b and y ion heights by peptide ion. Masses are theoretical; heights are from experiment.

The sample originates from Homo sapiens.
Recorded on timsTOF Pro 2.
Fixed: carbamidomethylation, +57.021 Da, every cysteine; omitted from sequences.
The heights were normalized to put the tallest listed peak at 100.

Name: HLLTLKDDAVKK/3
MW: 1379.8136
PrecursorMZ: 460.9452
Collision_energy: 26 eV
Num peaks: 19
275.208 58 y2
364.234 74 b3
374.276 14 y3
411.248 100 b7++
445.313 67 y4
458.777 56 y8++
465.282 14 b4
468.761 50 b8++
509.301 28 y9++
560.340 68 y5
578.366 21 b5
622.385 79 y11++
675.367 69 y6
803.462 53 y7
821.488 39 b7
916.546 35 y8
1007.552 29 b9
1017.594 35 y9
1106.620 99 b10

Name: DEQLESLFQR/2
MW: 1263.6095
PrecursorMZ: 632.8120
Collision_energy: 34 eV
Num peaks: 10
245.077 41 b2
373.135 61 b3
450.246 24 y3
486.219 44 b4
563.330 56 y4
650.362 100 y5
702.294 51 b6
779.405 85 y6
892.489 30 y7
1090.505 13 b9

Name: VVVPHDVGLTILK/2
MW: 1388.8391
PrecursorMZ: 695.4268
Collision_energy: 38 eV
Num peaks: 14
260.197 47 y2
298.213 32 b3
395.265 35 b4
474.329 18 y4
644.434 37 y6
743.503 42 y7
746.420 44 b7
803.441 26 b8
858.529 14 y8
995.588 100 y9
1017.573 7 b10
1092.641 22 y10
1130.657 39 b11
1191.710 19 y11

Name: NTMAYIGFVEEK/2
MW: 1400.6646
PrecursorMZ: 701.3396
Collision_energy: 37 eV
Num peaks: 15
216.098 39 b2
276.155 42 y2
347.138 59 b3
405.198 47 y3
418.175 13 b4
504.266 22 y4
581.239 69 b5
651.335 46 y5
694.323 24 b6
708.356 100 y6
821.440 39 y7
984.504 48 y8
1055.541 26 y9
1186.581 36 y10
1287.629 12 y11

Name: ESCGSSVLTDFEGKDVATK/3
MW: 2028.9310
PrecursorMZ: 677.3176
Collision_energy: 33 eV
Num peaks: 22
248.160 66 y2
359.708 13 y7++
418.266 71 y4
497.764 40 y9++
533.293 26 y5
555.277 13 y10++
605.801 100 y11++
608.198 31 b6
661.388 27 y6
662.343 62 y12++
711.877 52 y13++
718.409 16 y7
755.393 65 y14++
798.909 51 y15++
827.420 69 y16++
847.452 60 y8
907.435 40 y17++
950.951 13 y18++
994.520 17 y9
1109.547 86 y10
1210.595 57 y11
1323.679 36 y12

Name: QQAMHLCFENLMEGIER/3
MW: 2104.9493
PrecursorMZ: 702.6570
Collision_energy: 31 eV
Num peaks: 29
304.162 18 y2
355.176 13 b6++
435.191 15 b7++
459.202 18 b4
474.267 73 y4
481.242 23 y8++
508.726 15 b8++
573.247 10 b9++
596.261 3 b5
603.310 49 y5
619.298 26 y10++
630.268 18 b10++
686.810 18 b11++
699.313 14 y11++
709.345 14 b6
734.350 100 y6
755.855 9 y12++
824.385 34 y13++
847.434 17 y7
869.376 26 b7
925.423 14 y15++
961.477 9 y8
989.453 10 y16++
1090.520 20 y9
1145.487 7 b9
1237.588 3 y10
1259.530 19 b10
1372.614 7 b11
1397.619 14 y11

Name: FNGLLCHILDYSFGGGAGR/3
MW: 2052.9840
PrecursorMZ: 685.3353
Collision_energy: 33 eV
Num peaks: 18
262.119 96 b2
417.220 45 y5
432.224 30 b4
474.242 75 y6
621.310 100 y7
675.333 55 y13++
705.339 13 b6
708.342 45 y8
755.349 40 y14++
811.891 81 y15++
896.944 52 y17++
940.443 36 b18++
955.482 49 b8
986.433 29 y10
1099.517 14 y11
1183.593 13 b10
1212.601 69 y12
1346.656 18 b11

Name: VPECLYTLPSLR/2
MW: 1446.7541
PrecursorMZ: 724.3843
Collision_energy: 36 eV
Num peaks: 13
326.171 100 b3
472.288 71 y4
486.202 12 b4
585.372 40 y5
599.286 33 b5
686.420 52 y6
762.349 59 b6
849.483 93 y7
962.567 58 y8
976.481 47 b8
1122.598 11 y9
1251.640 26 y10
1348.693 12 y11

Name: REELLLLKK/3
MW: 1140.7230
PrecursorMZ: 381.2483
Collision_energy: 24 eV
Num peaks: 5
275.208 62 y2
415.194 100 b3
501.376 35 y4
528.278 32 b4
641.362 91 b5

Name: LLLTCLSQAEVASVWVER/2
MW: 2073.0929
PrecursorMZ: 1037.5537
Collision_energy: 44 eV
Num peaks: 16
340.259 95 b3
403.230 100 y3
441.307 93 b4
589.309 13 y4
601.338 48 b5
714.422 31 b6
775.410 24 y6
846.447 22 y7
929.512 62 b8
945.515 11 y8
1129.592 11 b10
1145.595 31 y10
1228.661 57 b11
1273.654 39 y11
1485.798 47 b14
1633.800 32 y14

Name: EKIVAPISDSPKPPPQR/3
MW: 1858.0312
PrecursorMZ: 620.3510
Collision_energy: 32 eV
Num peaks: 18
297.672 32 y5++
371.229 23 b3
400.230 70 y3
410.245 33 y7++
453.761 28 y8++
497.283 11 y4
554.791 64 y10++
594.336 50 y5
611.333 35 y11++
638.387 44 b6
659.859 100 y12++
695.378 42 y13++
744.912 52 y14++
819.484 25 y7
906.516 55 y8
1108.575 33 y10
1221.659 11 y11
1318.711 33 y12